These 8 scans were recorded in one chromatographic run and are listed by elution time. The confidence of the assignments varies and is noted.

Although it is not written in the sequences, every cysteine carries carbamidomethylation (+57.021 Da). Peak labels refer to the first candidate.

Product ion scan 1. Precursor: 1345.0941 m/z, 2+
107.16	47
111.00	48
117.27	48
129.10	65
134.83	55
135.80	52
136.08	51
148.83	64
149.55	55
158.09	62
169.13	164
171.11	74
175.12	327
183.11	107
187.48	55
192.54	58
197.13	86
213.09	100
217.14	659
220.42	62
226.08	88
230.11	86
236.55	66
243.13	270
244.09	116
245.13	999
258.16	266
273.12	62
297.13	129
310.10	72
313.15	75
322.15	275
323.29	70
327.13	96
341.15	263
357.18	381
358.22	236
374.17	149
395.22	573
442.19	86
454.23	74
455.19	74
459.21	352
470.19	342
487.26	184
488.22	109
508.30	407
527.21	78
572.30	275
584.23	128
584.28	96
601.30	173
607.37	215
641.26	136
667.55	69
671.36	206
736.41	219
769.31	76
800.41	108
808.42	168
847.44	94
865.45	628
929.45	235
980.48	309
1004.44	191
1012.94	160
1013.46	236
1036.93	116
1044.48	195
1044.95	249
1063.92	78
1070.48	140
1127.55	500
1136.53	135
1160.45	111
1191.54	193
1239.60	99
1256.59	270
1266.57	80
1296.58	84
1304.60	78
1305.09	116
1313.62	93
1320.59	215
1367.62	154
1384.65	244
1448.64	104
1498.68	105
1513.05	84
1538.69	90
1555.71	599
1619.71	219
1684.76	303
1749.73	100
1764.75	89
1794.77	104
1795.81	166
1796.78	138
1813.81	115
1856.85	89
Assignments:
- y1+, 175.12
- y2+, 322.15
- y3+, 459.21
- y4+, 572.30
- y5+, 671.36
- y6+, 800.41
- y7+, 929.45
- y8+, 1044.48
- y9+, 1191.54
- y10+, 1320.59
- y11+, 1448.64
- y13+, 1619.71
- y17++, 1044.95
- b2+, 245.13
- b3+, 358.22
- b4+, 487.26
- b5+, 601.30
- b9+, 1070.48
- y1-NH3+, 158.09
- y2-CH4SO+, 258.16
- y3-CH4SO+, 395.22
- y3-NH3+, 442.19
- y4-CH4SO+, 508.30
- y5-CH4SO+, 607.37
- y6-CH4SO+, 736.41
- y7-CH4SO+, 865.45
- y8-CH4SO+, 980.48
- y9-CH4SO+, 1127.55
- y10-CH4SO+, 1256.59
- y11-CH4SO+, 1384.65
- y13-CH4SO+, 1555.71
- y14-CH4SO+, 1684.76
- b5-NH3+, 584.28
- a2+, 217.14
- internal NPD, 327.13
- internal ENP, 341.15
- internal LEN, 357.18
- internal MLE, 374.17
- internal LENP, 454.23
- internal NPDQ, 455.19
- internal PDQE, 470.19
- internal MLEN, 488.22
- internal PDQEG, 527.21
- internal PDQEGN, 641.26
Ranked matches:
* IMLENPDQEGNQEFDEEVLHM(+15.99)R 0.99

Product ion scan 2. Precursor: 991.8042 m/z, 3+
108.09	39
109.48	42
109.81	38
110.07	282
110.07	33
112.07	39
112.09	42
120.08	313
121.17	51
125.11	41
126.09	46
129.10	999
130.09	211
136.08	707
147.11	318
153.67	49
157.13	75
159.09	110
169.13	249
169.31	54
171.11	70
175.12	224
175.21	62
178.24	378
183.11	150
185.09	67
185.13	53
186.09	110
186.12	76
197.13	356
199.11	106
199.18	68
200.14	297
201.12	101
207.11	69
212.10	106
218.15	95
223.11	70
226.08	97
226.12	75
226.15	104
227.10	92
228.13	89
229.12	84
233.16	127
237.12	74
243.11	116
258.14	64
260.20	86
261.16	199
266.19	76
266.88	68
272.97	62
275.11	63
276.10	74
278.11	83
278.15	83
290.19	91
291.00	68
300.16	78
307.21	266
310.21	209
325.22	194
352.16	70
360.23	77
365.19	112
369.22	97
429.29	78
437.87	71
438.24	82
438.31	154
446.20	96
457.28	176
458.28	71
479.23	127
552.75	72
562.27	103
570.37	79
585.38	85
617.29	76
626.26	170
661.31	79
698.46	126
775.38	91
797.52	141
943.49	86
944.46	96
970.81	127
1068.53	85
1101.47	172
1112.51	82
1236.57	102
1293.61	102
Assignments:
- y1+, 147.11
- y2+, 278.15
- y3+, 365.19
- y4+, 479.23
- y5+, 626.26
- y9+, 1101.47
- b2+, 226.15
- b3+, 325.22
- b4+, 438.31
- b5+, 585.38
- b6+, 698.46
- b7+, 797.52
- y1-H2O+, 129.10
- y1-NH3+, 130.09
- y5-CH4SO+, 562.27
- y7-CH4SO+, 775.38
- b3-H2O+, 307.21
- internal PVI, 310.21
- internal VIF, 360.23
- internal PVIF, 457.28
- internal PVIFL, 570.37
- imm(F), 120.08
Ranked matches:
* KPVIFLVNQLDSDKCDFDNVM(+15.99)NSMK 0.90

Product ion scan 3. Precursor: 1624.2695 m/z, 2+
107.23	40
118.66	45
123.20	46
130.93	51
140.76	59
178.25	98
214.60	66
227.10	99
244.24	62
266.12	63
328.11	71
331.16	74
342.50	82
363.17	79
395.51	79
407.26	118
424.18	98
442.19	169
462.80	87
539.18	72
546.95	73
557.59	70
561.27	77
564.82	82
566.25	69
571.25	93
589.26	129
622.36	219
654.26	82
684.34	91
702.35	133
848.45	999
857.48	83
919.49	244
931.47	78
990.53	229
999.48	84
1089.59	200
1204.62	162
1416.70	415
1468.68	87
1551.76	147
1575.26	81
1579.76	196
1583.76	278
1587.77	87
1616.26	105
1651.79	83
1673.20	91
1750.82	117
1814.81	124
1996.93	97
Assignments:
- y3+, 407.26
- y5+, 622.36
- y7+, 848.45
- y8+, 919.49
- y9+, 990.53
- y10+, 1089.59
- y11+, 1204.62
- y13+, 1416.70
- y14+, 1579.76
- b4-CH4SO+, 424.18
- b16-NH3+, 1814.81
- internal PE, 227.10
- internal PDD, 328.11
- internal SQF, 363.17
- internal PESQ, 442.19
- internal PESQF, 589.26
- internal PESQFI, 702.35
Ranked matches:
* QPDM(+15.99)VM(+15.99)VAVHLNETAYPDDVAAPESQFIK 0.90

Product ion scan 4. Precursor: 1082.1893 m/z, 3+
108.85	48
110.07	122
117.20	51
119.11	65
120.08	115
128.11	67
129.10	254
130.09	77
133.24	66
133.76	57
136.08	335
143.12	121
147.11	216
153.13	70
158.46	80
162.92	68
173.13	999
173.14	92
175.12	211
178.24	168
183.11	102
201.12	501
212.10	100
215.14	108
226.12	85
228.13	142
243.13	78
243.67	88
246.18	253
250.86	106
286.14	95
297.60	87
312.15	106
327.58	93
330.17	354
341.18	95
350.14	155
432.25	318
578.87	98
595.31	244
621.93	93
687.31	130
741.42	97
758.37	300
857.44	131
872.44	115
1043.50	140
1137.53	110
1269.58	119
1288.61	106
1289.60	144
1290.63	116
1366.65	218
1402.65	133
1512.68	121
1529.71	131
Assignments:
- y1+, 147.11
- y2+, 246.18
- y4+, 432.25
- y5+, 595.31
- y6+, 758.37
- y7+, 857.44
- y9+, 1043.50
- y12+, 1288.61
- y13+, 1402.65
- b2+, 201.12
- b3+, 330.17
- b13+, 1366.65
- b14+, 1529.71
- y1-H2O+, 129.10
- y1-NH3+, 130.09
- b2-H2O+, 183.11
- b3-H2O+, 312.15
- a2+, 173.13
- internal EI-CO, 215.14
- internal LN, 228.13
- internal EI, 243.13
- internal IDG, 286.14
- internal YGE, 350.14
- imm(H), 110.07
- imm(Y), 136.08
Ranked matches:
* TVEIDGTVLHEGDYLSLNGSTGEVYYGEVK 0.90

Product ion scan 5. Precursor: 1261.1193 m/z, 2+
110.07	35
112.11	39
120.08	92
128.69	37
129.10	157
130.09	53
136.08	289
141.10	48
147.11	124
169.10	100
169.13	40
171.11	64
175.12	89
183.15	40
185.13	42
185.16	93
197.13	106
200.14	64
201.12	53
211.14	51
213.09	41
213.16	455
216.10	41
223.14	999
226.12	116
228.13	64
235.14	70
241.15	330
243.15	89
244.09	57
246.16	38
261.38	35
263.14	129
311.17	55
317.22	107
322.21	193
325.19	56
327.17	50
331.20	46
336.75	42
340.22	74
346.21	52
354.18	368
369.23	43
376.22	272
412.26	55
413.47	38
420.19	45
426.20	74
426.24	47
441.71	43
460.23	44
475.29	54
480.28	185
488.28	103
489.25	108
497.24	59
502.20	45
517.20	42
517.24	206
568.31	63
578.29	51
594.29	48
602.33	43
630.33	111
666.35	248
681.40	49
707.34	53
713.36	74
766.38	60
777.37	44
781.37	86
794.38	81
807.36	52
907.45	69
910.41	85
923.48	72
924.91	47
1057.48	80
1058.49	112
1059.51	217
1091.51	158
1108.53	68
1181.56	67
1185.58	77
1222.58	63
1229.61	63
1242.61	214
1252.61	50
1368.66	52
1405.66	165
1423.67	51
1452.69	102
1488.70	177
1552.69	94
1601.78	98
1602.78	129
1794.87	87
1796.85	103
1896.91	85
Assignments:
- y1+, 147.11
- y3+, 346.21
- y5+, 578.29
- y6+, 707.34
- y7+, 794.38
- y8+, 907.45
- y11+, 1108.53
- y12+, 1222.58
- b2+, 213.16
- b3+, 376.22
- b4+, 475.29
- y1-H2O+, 129.10
- y1-NH3+, 130.09
- y4-NH3+, 460.23
- y14-NH3+, 1405.66
- a2+, 185.16
- precursor-NH3++, 1252.61
- internal YVY, 426.20
- internal YVYA, 497.24
- imm(F), 120.08
- imm(Y), 136.08
Ranked matches:
* LVYVYAQDFTVNGGSLSETMAQK 0.99
Probably co-isolated: GLGIALVTPFKQNGEIDYDALER (2+), giving b2+ 171.11, y1+ 175.12, b3+ 228.13, b5+ 412.26, y4+ 488.28, y6+ 766.38, y15+ 1794.87

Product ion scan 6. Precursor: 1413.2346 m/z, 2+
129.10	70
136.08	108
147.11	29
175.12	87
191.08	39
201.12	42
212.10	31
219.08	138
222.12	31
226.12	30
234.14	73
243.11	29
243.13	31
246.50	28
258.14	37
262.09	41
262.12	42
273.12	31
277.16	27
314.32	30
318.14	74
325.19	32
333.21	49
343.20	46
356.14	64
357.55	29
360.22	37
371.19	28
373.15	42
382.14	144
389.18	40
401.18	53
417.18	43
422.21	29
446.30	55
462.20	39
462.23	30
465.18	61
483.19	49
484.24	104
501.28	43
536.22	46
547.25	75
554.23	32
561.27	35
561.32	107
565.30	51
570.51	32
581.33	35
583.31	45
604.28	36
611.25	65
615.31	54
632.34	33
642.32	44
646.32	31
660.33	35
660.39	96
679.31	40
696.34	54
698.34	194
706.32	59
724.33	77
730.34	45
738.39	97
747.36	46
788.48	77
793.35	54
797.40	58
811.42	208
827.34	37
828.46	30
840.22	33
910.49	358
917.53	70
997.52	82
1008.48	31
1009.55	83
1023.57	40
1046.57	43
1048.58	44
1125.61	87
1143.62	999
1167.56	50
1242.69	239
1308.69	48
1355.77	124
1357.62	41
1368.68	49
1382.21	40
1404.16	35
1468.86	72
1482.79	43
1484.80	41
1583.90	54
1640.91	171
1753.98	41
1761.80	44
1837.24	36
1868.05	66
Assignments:
- y1+, 147.11
- y2+, 234.14
- y3+, 333.21
- y4+, 446.30
- y5+, 561.32
- y6+, 660.39
- y7+, 788.48
- y8+, 917.53
- y9+, 1046.57
- y10+, 1143.62
- y11+, 1242.69
- y12+, 1355.77
- y13+, 1468.86
- y14+, 1583.90
- y15+, 1640.91
- y16+, 1753.98
- y17+, 1868.05
- b2+, 219.08
- b3+, 382.14
- b4+, 483.19
- b5+, 554.23
- b6+, 611.25
- b7+, 724.33
- b13+, 1357.62
- y1-H2O+, 129.10
- y10-H2O+, 1125.61
- b3-CH4SO+, 318.14
- b4-H2O+, 465.18
- b5-H2O+, 536.22
- b6-CH4SO+, 547.25
- b7-CH4SO+, 660.33
- b7-H2O+, 706.32
- b8-CH4SO+, 747.36
- b8-H2O+, 793.35
- b10-CH4SO+, 1008.48
- a2+, 191.08
- a7+, 696.34
- internal LS, 201.12
- internal EK, 258.14
- internal FN, 262.12
- internal KVD, 343.20
- internal PEE, 356.14
- internal LSFN, 462.23
- internal PEEK, 484.24
- internal PEEKV, 583.31
- internal PEEKVD, 698.34
- imm(Y), 136.08
Ranked matches:
* M(+15.99)AYTAGLSFNLGDIIVPEEKVDIVSK 0.99

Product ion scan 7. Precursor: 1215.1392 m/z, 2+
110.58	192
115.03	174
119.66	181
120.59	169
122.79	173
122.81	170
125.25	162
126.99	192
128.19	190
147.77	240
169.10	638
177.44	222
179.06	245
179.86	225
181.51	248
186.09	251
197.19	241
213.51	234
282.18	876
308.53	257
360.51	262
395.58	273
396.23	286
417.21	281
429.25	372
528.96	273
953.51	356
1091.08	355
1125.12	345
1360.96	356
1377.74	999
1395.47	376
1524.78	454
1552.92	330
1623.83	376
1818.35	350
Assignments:
- y9+, 953.51
- y13+, 1377.74
- y14+, 1524.78
- y20++, 1091.08
- b4+, 417.21
- internal PAL, 282.18
- internal PALF, 429.25
Ranked matches:
* FTPALFIDFPLVDKYANGATTK 0.60
* other 0.40

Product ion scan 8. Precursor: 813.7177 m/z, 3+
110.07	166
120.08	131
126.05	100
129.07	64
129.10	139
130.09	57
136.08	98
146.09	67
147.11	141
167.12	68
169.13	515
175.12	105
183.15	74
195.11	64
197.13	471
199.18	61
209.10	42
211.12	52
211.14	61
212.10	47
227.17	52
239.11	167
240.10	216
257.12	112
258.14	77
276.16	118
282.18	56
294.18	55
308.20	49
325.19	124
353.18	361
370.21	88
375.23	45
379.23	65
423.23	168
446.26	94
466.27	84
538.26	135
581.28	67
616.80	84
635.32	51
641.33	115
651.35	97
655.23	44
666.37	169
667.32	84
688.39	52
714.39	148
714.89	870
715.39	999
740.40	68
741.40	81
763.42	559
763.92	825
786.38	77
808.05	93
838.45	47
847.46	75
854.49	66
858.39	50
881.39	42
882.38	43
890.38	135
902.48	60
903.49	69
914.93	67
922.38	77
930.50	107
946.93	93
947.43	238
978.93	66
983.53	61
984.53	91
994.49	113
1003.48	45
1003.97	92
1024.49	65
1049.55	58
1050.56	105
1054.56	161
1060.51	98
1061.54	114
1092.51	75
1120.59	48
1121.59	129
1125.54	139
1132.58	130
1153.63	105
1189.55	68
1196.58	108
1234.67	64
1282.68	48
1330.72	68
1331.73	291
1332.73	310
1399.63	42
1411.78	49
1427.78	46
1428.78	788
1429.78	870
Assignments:
- y1+, 175.12
- y3+, 423.23
- y4+, 538.26
- y5+, 651.35
- y9+, 1189.55
- y15++, 922.38
- y16++, 978.93
- b2+, 257.12
- b3+, 370.21
- y7-CH4SO+, 847.46
- y9-CH4SO+, 1125.54
- y10-CH4SO+, 1196.58
- y15-CH4SO++, 890.38
- y16-CH4SO++, 946.93
- b2-H2O+, 239.11
- b2-NH3+, 240.10
- b3-NH3+, 353.18
- b4-NH3+, 466.27
- b9-H2O+, 1024.49
- b10-H2O++, 581.28
- b11-H2O++, 616.80
- precursor-NH3+++, 808.05
- imm(H), 110.07
- imm(F), 120.08
Ranked matches:
* QQLLLDDSEHAMM(+15.99)M(+15.99)LLDFTR 0.45
* QQLLLDDSEHAM(+15.99)MM(+15.99)LLDFTR 0.25
* QQLLLDDSEHAM(+15.99)M(+15.99)MLLDFTR 0.20
These differ only in where the modification sits.

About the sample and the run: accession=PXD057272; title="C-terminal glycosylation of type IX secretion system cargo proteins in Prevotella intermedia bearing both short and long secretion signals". Sample: Prevotella intermedia ATCC 25611 = DSM 20706. Sample details: strain: ATCC 25611; medium: brain-heart infusion and tryptic soy broth with hemin, vitamin K and cysteine; time: 24 h growth. Protease: trypsin. The measurements were made on Orbitrap Fusion Lumos.